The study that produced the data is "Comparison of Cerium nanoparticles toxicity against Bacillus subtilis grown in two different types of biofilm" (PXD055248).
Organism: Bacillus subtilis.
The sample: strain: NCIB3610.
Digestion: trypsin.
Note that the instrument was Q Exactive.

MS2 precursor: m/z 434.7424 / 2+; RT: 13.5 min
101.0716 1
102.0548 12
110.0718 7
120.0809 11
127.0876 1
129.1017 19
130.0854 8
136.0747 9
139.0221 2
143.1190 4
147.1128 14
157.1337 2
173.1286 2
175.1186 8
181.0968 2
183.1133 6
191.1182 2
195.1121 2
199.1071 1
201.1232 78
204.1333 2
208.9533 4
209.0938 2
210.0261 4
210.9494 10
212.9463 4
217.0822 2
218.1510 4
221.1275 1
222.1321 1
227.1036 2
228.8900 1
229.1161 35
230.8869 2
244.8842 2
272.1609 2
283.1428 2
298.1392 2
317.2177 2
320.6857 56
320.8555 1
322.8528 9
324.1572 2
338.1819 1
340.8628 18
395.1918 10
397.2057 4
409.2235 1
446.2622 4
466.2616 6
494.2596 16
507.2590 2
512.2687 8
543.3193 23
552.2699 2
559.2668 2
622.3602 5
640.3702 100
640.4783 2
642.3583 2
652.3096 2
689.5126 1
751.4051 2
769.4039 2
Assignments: 147.11 -> y1; 317.22 -> y3; 446.26 -> y4; 543.32 -> y5; 272.16 -> y5^2; 640.37 -> y6; 320.69 -> y6^2; 769.40 -> y7; 229.12 -> b2; 552.27 -> b5; 129.10 -> y1-18; 130.09 -> y1-17; 622.36 -> y6-18; 751.41 -> y7-18; 201.12 -> a2; 195.11 -> internal PP; 199.11 -> internal EP-28; 209.09 -> internal EP-18; 227.10 -> internal EP; 298.14 -> internal PEA; 324.16 -> internal EPP; 395.19 -> internal PPEA; 397.21 -> internal PEAV; 494.26 -> internal PPEAV; 102.05 -> E immonium
First choice: VEPPEAVK
ID confidence: 99%
Competing matches: none close
Elemental formula: C39H65N9O13
Calculated monoisotopic mass: 867.4702 Da
Explained intensity: 73%
Source protein: Oligopeptide transport ATP-binding protein OppD (oppD, P24136)
Location: 331-338
Taxon: Bacillus subtilis
Neutral mass: 867.470 Da